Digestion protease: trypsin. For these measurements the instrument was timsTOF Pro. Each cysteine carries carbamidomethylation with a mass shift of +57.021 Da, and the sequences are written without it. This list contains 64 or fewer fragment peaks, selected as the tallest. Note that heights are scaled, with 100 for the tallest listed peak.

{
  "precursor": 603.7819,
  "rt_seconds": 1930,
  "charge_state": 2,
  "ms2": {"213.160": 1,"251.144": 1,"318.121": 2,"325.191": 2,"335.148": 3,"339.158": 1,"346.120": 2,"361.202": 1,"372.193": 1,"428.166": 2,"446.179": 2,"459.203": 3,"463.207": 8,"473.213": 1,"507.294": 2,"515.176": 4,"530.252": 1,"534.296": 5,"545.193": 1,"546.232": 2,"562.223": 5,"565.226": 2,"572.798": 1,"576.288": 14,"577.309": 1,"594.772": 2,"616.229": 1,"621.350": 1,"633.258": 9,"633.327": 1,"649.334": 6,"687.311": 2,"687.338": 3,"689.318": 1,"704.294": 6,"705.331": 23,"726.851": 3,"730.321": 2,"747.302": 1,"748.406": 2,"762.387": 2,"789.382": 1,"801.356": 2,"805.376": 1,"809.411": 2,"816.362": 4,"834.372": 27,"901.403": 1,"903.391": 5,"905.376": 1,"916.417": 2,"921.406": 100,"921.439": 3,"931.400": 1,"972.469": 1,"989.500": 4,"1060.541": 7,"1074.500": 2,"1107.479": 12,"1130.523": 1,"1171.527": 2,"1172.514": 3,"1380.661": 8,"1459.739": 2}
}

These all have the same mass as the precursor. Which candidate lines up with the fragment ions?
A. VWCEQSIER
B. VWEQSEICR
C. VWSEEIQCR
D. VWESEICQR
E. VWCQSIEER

The peptide is VWSEEIQCR (C).

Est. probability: 0.99
Fragment ions: 335.148 (y2 +CR), 463.207 (y3 +Q), 576.288 (y4 +I), 705.331 (y5 +E), 834.372 (y6 +E), 921.406 (y7 +S), 1107.479 (y8 +W), 318.121 (y2-NH3), 446.179 (y3-NH3), 816.362 (y6-H2O), 903.391 (y7-H2O), 594.772 (parent-H2O^2), 346.120 (int. SEE), 459.203 (int. SEEI)